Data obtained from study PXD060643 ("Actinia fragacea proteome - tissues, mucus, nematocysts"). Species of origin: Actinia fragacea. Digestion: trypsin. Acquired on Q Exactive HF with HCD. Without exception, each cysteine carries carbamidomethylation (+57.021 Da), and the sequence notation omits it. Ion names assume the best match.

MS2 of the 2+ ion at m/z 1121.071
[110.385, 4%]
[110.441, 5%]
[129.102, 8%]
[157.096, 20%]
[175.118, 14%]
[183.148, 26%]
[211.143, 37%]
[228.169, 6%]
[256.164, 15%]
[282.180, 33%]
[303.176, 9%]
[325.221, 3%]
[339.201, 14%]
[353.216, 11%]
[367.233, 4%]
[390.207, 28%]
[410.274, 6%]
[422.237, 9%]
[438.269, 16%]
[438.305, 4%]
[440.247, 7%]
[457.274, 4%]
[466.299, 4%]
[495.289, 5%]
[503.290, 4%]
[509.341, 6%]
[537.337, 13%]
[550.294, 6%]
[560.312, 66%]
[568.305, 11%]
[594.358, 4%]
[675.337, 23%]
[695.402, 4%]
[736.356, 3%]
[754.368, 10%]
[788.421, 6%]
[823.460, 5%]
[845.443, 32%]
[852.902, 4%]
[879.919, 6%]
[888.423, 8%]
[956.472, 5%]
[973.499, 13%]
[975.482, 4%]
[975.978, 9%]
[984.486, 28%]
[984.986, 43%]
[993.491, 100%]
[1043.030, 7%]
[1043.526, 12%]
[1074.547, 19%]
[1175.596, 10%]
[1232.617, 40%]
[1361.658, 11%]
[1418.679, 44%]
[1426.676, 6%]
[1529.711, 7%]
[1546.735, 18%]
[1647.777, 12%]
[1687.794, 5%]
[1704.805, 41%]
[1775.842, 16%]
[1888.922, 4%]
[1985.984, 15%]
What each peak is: y1 +R 175.118, y2 +Q 303.176, y3 +S 390.207, y4 +L 503.290, y5 +G 560.312, y6 +D 675.337, y7 +L 788.421, y8 +G 845.443, y9 +Q 973.499, y10 +T 1074.547, y11 +T 1175.596, y12 +G 1232.617, y13 +E 1361.658, y14 +G 1418.679, y15 +Q 1546.735, y16 +T 1647.777, y17 +G 1704.805, y17++ 852.902, y18 +A 1775.842, y18++ 888.423, y19 +L 1888.922, y20 +P 1985.984, y20++ 993.491, y21++ +V 1043.030, b2 +GV 157.096, b3 +V 256.164, b4 +P 353.216, b5 +L 466.299, b6 +A 537.337, b7 +G 594.358, b8 +T 695.402, b9 +Q 823.460, y9-NH3 956.472, y15-NH3 1529.711, y18-NH3++ 879.919, y20-H2O++ 984.486, y20-NH3++ 984.986, a2 129.102, a3 228.169, a4 325.221, a5 438.305, a6 509.341, internal PL-CO 183.148, internal PL 211.143, internal PLA 282.180, internal PLAG 339.201, internal PLAGT 440.247, internal PLAGTQ 568.305, y21++ isotope 1043.526
Peptide: GVVPLAGTQGEGTTQGLDGLSQR
Confidence: high, 99%
PTMs: none | Molecular formula: C93H157N29O35 | Monoisotopic mass: 2240.1397 Da | Intensity explained: 90% | Bond coverage: 21 of 22